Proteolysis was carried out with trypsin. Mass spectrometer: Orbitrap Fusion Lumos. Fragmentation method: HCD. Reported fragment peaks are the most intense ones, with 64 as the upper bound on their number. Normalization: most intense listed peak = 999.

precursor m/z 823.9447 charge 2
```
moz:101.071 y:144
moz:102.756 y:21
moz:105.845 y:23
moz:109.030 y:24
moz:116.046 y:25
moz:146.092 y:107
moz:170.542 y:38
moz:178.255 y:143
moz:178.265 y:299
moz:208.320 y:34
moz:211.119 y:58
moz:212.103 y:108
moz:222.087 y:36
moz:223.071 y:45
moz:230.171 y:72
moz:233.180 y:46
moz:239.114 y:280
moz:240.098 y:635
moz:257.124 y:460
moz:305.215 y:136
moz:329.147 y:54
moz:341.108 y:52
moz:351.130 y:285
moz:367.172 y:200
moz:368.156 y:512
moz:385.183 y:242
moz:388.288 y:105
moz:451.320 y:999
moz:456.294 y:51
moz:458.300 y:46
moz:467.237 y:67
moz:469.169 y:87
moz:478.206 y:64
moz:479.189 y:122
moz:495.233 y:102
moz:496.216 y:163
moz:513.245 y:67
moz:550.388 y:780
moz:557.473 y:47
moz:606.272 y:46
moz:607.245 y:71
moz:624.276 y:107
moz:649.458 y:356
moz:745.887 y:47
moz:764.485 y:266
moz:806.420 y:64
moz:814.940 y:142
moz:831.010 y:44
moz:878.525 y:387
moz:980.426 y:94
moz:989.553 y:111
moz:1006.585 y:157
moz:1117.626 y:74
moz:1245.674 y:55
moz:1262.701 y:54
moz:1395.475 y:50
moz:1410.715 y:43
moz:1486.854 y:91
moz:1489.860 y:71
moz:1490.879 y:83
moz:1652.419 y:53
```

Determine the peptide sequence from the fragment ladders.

Precursor m/z = 823.9447, charge = 2+, neutral mass = 1645.875 Da.

In the y series, reading runs from the C-terminus and begins at water plus a proton (19.018):
y1 451.320: +432.302 = K(+304.21)
y2 550.388: +99.068 = V
y3 649.458: +99.070 = V
y4 764.485: +115.027 = D
y5 878.525: +114.040 = N
y6 1006.585: +128.060 = Q
y8 1262.701: +256.116 = perhaps Q + Q
How far from the last y ion to MH+? 384.18 = unidentified residues

b series, N-terminal residue first, counted from a proton (1.007):
b2 257.124: +256.117 = perhaps Q + Q
b3 385.183: +128.059 = Q
b4 513.245: +128.062 = Q

Joining the ladders at b 513.245 and y 1006.585: 128.06 = Q

The steps fix [256.117 Da]QQQQNDVVK(tmtpro), where a mass stands for residues that they leave open.

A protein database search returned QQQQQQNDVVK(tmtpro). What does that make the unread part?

Gap 256.117 -> QQ (256.117)
Its calculated mass is 1645.871 Da, and the precursor gives 1645.875.

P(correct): 0.99
Peak assignments: 451.32 y1+ | 550.39 y2+ | 649.46 y3+ | 764.49 y4+ | 878.53 y5+ | 1006.59 y6+ | 1262.70 y8+ | 257.12 b2+ | 385.18 b3+ | 513.25 b4+ | 989.55 y6-NH3+ | 1117.63 y7-NH3+ | 1245.67 y8-NH3+ | 239.11 b2-H2O+ | 240.10 b2-NH3+ | 367.17 b3-H2O+ | 368.16 b3-NH3+ | 495.23 b4-H2O+ | 496.22 b4-NH3+ | 624.28 b5-NH3+ | 980.43 b8-H2O+ | 101.07 a1+ | 814.94 parent-H2O++ | 329.15 NDV internal | 305.22 cleaved tag